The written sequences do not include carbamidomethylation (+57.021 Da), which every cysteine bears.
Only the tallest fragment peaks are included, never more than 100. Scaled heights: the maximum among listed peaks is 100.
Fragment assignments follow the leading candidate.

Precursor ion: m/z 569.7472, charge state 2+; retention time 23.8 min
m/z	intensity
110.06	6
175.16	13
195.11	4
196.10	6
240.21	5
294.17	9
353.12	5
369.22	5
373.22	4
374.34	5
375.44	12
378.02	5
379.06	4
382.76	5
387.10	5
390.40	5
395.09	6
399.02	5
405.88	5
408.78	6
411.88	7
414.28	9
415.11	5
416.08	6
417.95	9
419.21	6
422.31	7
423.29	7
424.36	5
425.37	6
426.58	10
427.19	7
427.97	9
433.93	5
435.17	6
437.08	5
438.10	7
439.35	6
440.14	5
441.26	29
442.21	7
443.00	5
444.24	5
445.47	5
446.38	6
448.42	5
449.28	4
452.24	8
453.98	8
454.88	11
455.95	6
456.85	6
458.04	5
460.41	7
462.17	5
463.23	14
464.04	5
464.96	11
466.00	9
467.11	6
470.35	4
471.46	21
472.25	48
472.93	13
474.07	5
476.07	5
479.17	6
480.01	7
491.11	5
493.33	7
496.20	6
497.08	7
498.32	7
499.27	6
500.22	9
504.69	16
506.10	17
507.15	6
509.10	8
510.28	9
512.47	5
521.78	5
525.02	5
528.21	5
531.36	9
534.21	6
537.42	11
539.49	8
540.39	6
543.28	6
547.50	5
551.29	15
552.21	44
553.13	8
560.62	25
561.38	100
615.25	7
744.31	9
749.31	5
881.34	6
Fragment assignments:
175.16: y1
500.22: y4
615.25: y5
744.31: y6
881.34: y7
441.26: y7^2+
414.28: b7^2+
294.17: y2-18
506.10: b4-18 or y8^2+
560.62: precursor-18^2+
110.06: imm. H
Plausible peptides:
- QEHEDSTHR	99%
Error: -0.1 ppm; Source protein: Serine/threonine-protein kinase MRCK beta (Cdc42bpb, Q7TT50); Taxon: Mus musculus

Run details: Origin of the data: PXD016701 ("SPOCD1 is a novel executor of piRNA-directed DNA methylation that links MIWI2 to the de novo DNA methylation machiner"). The sample comes from Mus musculus. E16.5 foetal testes (50 per replicate) lysed hypotonically, benzonase-treated, anti-HA magnetic bead IP, Rapigest elution, trypsin digestion, STAGE-tip desalting; nanoLC (50 cm EasySpray) on Orbitrap Fusion Lumos, label-free DDA. Digested with trypsin. Fragmentation by HCD; spectra measured on Orbitrap Fusion Lumos. MS2 resolution: low (0.5 m/z tolerance).